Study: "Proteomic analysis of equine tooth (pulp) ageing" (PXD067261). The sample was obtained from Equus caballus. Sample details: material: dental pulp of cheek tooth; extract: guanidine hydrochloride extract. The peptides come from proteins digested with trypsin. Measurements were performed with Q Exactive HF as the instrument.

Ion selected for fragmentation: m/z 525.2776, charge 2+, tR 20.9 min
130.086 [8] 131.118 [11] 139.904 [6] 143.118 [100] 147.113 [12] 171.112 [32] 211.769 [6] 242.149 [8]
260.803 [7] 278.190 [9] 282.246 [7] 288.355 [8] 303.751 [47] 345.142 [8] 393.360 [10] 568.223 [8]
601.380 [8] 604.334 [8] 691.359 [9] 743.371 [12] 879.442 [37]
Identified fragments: y1 147.113 | y5 604.334 | y6 691.359 | y8 879.442 | b2 171.112 | y1-NH3 130.086 | a2 143.118 | int(QL) 242.149 | int(SEQ) 345.142
Peptide candidates: {"AVSTSSEQLK": "probable"}
Formula: C43H76N12O18; Intensity explained: 62%; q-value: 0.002; Source protein: Calpastatin (CAST, A0A3Q2LD09); Species: Equus caballus; Precursor neutral mass: 1048.541 Da